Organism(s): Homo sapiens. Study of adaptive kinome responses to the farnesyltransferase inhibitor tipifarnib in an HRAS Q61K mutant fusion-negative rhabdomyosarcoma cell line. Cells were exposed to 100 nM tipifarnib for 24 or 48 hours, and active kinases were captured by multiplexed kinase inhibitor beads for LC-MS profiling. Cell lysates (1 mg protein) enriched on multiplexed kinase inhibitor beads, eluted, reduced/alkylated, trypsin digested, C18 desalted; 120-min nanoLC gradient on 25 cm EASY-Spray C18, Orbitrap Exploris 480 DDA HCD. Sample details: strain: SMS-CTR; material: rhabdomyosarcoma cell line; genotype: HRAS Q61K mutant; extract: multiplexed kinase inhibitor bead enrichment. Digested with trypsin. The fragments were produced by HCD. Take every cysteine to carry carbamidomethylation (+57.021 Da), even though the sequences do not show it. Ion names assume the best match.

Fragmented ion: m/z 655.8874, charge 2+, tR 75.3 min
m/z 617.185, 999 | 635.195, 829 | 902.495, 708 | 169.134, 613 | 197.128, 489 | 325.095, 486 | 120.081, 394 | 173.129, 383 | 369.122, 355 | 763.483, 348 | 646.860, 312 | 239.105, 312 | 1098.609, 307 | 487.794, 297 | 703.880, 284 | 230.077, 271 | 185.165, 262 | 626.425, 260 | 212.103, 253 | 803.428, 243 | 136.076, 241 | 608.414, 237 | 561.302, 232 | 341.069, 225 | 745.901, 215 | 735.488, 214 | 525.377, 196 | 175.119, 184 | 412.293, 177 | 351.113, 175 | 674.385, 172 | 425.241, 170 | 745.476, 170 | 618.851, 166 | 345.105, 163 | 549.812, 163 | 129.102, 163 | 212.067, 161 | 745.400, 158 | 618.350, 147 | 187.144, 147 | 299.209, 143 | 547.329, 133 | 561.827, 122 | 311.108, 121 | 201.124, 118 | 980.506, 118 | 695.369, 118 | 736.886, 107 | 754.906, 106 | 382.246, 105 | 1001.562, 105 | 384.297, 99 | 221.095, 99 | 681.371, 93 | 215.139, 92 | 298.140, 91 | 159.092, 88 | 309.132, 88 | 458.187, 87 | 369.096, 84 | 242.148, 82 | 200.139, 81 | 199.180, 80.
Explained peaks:
| m/z | ion |
|---|---|
| 175.12 | y1 +R |
| 561.30 | y5 |
| 674.39 | y6 +I |
| 803.43 | y7 +E |
| 902.50 | y8 +V |
| 1001.56 | y9 +V |
| 1098.61 | y10 +P |
| 549.81 | y10²⁺ |
| 185.17 | a2 |
Best candidate: LVPVVEIGISER [99%]
Elemental formula: C59H103N15O18
Mass error: -0.2 ppm
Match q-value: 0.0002
Protein: Inner centromere protein (INCENP, Q9NQS7)
Organism: Homo sapiens
Termini: one end was not made by the enzyme